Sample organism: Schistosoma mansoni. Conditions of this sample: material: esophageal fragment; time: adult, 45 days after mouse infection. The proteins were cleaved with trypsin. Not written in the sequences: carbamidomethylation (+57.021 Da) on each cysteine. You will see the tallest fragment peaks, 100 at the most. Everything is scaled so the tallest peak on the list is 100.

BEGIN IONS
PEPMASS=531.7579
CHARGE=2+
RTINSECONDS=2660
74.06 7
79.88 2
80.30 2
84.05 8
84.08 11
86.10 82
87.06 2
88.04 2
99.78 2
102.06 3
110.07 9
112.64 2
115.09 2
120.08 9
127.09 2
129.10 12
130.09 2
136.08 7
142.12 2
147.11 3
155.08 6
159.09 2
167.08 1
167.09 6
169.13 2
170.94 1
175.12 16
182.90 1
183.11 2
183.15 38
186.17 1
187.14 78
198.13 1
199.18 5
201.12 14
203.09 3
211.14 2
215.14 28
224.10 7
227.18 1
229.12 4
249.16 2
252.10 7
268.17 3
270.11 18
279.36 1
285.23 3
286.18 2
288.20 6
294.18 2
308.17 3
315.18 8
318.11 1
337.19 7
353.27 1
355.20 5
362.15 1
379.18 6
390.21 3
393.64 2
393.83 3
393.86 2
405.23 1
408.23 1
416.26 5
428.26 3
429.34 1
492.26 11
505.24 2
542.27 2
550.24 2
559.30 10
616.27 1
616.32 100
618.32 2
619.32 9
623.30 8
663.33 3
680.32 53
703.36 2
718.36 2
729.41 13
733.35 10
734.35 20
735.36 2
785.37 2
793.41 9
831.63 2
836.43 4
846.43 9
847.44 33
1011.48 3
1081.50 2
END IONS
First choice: DGPIGMIGM[+15.9949]R [99%]
Modified residues: oxidation on M9 | Elemental formula: C43H75N13O14S2 | Calculated mass: 1061.4998 Da | Error: +1.4 ppm | Matched intensity: 44% | Bond coverage: 6 of 9 | Protein: Fibrillar collagen NC1 domain-containing protein (G4VFE1) | Species: Schistosoma mansoni | Precursor neutral mass: 1061.501 Da | Residues whose order the peaks leave open: D1-P3, G8-M9
Peak annotations: imm L/I 86.10, a1 88.04, y1 175.12, b3-H2O 252.10, internal GPI 268.17, b3 270.11, y3-CH4SO 315.18, y3-NH3 362.15, y3 379.18, y4-CH4SO 428.26, y4 492.26, y5-CH4SO 559.30, y6-CH4SO 616.32, y5 623.30, y6 680.32, y7-CH4SO 729.41, y7 793.41
Probably mixed in: TLLDIDNTR (2+, m/z 530.79): b2 215.14, y3 390.21, y4 505.24, y5 618.32, y6 733.35, y7 846.43